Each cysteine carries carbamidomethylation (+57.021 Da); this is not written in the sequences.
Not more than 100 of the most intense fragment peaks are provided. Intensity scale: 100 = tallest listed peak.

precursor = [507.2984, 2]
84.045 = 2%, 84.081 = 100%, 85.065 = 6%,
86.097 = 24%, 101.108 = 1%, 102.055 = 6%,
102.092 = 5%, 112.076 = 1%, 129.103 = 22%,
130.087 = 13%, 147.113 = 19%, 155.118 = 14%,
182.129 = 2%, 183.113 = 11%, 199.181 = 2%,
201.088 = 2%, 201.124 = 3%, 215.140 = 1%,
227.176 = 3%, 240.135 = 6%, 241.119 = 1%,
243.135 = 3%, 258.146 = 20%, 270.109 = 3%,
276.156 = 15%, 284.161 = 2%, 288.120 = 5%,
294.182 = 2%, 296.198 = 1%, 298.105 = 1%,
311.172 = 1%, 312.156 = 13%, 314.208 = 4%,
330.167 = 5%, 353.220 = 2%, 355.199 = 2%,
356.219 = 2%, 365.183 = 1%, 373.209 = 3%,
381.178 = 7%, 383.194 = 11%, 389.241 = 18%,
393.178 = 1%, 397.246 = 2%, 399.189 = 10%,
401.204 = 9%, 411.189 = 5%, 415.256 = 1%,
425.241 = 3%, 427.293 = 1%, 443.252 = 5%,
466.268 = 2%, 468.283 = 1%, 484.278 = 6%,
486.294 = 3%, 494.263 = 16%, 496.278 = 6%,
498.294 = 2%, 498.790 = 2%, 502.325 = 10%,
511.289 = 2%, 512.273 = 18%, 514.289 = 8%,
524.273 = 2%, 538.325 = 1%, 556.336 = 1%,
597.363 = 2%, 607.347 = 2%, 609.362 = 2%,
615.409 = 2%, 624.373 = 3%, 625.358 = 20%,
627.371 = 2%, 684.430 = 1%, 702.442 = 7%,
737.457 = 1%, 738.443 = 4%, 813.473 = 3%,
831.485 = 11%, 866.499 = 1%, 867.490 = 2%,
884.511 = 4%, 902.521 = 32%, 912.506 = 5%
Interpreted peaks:
84.081,imm K-NH3
86.097,imm L/I
129.103,y1-H2O
625.358,b5
147.113,y1
512.273,b4
389.241,y3
494.263,b4-H2O
130.087,y1-NH3
502.325,y4
399.189,b3
381.178,b3-H2O
484.278,a4
425.241,b7-H2O++
243.135,a2
615.409,y5
84.045,imm Q-NH3
498.294,p-H2O++
597.363,a5
498.790,p-NH3++
867.490,b7
607.347,b5-H2O
101.108,imm K
Call: (ac)-N(deam)IQIIKNK (tentative, 55%) or (ac)-NIQ(deam)IIKNK (doubtful, 35%)
Positional isomers that this scan does not fully resolve.

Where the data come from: Sample: Borreliella burgdorferi. Experimental condition: run type: fraction series; strain: B31-5A4; extract: total proteome, high pH reversed-phase fractionation; fraction: fraction 10.